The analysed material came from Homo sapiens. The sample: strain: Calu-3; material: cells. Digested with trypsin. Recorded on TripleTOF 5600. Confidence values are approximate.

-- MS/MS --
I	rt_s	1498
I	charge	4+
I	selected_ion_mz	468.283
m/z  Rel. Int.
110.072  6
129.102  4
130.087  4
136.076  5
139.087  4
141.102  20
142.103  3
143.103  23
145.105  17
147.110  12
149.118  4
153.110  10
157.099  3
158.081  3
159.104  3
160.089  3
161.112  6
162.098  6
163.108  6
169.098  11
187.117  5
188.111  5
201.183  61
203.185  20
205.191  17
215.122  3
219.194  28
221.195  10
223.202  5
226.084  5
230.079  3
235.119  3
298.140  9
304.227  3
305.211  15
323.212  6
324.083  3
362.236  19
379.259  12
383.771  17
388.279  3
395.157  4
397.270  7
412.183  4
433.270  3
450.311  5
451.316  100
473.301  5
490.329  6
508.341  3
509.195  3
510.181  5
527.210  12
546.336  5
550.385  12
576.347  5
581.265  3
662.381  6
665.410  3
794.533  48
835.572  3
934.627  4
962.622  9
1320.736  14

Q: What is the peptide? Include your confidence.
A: [iTRAQ8plex]-GK[iTRAQ8plex]PAENDVK[iTRAQ8plex], very high

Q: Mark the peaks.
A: 451.316 y1, 550.385 y2, 665.410 y3, 362.236 b1, 794.533 b2, 962.622 b4, 546.336 b5 2+, 1320.736 b7, 473.301 b4-NH3 2+, 934.627 a4, 298.140 internal PAE, 412.183 internal PAEN, 527.210 internal PAEND, 305.211 intact tag